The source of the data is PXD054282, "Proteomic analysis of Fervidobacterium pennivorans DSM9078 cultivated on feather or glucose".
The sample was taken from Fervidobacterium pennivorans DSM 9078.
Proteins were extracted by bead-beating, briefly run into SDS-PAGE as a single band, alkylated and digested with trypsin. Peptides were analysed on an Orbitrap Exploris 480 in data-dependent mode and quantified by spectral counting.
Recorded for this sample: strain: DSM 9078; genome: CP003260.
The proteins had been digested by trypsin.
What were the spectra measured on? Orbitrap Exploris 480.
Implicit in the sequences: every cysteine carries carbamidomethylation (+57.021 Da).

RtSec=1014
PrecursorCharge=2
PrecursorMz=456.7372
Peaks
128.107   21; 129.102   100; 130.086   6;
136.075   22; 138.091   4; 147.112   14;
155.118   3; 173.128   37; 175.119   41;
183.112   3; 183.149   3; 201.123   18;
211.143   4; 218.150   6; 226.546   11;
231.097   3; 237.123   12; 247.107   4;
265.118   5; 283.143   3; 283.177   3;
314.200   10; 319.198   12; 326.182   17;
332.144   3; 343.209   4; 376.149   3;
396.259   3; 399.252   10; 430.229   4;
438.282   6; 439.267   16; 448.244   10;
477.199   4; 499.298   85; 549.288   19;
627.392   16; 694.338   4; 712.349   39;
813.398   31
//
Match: VTYTETAK, confident
Elemental formula: C40H65N9O15
Calculated monoisotopic mass: 911.4600 Da
Error: -0.2 ppm
Backbone bonds with an ion: 7 of 7
Organism: Fervidobacterium pennivorans
Neutral mass: 911.460 Da
Stretches of unproven order: none
Annotation:
- y1, 147.112
- y2, 218.150
- y3, 319.198
- y4, 448.244
- y5, 549.288
- y6, 712.349
- y7, 813.398
- b2, 201.123
- y1-H2O, 129.102
- y1-NH3, 130.086
- y4-H2O, 430.229
- y6-H2O, 694.338
- b2-H2O, 183.112
- a2, 173.128
- internal-TET, 332.144
- immonium Y, 136.075